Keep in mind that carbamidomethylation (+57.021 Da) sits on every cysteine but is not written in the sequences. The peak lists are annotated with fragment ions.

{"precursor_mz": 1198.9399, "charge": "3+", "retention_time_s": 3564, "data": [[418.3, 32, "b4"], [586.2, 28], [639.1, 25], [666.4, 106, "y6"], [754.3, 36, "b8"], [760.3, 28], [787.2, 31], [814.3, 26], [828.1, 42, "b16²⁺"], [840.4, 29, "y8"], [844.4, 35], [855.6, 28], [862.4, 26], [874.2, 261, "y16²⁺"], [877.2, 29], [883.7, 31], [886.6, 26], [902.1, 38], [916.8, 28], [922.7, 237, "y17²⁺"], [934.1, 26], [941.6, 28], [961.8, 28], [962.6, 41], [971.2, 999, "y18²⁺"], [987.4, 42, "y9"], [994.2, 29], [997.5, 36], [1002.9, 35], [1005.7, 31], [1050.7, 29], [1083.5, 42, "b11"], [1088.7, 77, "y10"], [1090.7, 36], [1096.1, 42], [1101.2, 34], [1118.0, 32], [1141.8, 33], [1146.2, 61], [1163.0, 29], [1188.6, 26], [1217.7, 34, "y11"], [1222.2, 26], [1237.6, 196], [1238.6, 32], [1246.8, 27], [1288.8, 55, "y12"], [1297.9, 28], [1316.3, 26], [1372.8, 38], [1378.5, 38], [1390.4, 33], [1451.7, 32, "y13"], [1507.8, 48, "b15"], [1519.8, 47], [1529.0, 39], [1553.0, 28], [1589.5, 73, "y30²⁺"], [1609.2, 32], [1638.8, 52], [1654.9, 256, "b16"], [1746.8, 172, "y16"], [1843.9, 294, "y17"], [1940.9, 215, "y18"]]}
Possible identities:
1) TSQTPPAANKSPVVEFPPPPTYAETFSSPPPVTR 90%
Mods: none
Mass error: -1.8 ppm
Matched intensity: 66%
Bonds covered: 14 of 33
Source protein: Synaptopodin (SYNPO, A0A6J0UP34)
Position in protein: 507-540
Organism: Pogona vitticeps
Observed mass: 3593.798 Da

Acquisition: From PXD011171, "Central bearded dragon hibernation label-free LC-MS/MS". Origin (species): Pogona vitticeps. enzyme=trypsin. Spectra were acquired on Orbitrap Fusion Lumos. The fragment scans are low resolution (about ±0.5 m/z).